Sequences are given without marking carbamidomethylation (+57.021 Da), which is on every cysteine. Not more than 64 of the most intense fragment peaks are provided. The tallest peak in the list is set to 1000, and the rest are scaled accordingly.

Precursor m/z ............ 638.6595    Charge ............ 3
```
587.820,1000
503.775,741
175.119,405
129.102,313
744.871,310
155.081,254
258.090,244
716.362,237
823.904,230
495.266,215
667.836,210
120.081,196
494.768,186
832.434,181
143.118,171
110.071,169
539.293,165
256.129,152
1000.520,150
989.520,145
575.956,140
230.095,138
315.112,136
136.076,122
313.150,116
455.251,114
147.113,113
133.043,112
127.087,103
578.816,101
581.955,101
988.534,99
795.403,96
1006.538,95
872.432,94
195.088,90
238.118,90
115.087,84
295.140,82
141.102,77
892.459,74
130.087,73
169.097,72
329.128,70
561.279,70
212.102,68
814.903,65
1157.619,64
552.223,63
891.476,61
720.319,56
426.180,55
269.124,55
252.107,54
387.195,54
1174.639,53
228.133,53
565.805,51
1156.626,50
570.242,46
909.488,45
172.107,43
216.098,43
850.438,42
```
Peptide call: GLPGTGPCPAPPATPRPDR
Confidence: very high, 99%
Mods: only the fixed ones; Molecular formula: C82H132N26O25S; Precursor mass error: -0.6 ppm; Share of listed intensity explained: 75%; Neutral mass: 1912.957 Da; Order not fixed by the main ion series: G1-L2, P12-R16, P17-D18
Fragment annotation: int(PG-28) at 127.087 | imm C(cam) at 133.043 | int(PA-28) at 141.102 | a2 at 143.118 | int(PG) at 155.081 | int(PA) at 169.097 | y1 at 175.119 | int(GTG) at 216.098 | int(PC-28) at 230.095 | int(PGT-18) at 238.118 | int(PGT) at 256.129 | int(PC) at 258.090 | int(PGTG) at 313.150 | int(GPC) at 315.112 | int(CPA) at 329.128 | y3 at 387.195 | int(PCPA) at 426.180 | y8^2 at 455.251 | y9-18^2 at 494.768 | y9-17^2 at 495.266 | y9^2 at 503.775 | y10^2 at 539.293 | y11-18^2 at 578.816 | y17^3 at 581.955 | y11^2 at 587.820 | y12^2 at 667.836 | y13^2 at 716.362 | y14^2 at 744.871 | y15^2 at 795.403 | y16-18^2 at 814.903 | y16^2 at 823.904 | y17^2 at 872.432 | y8-18 at 891.476 | y8-17 at 892.459 | y8 at 909.488 | y9-18 at 988.534 | y9-17 at 989.520 | y9 at 1006.538 | y11-18 at 1156.626 | y11-18+i at 1157.619 | y11 at 1174.639

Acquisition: The spectra were recorded with HCD fragmentation. These are synthetic peptides, not a digest.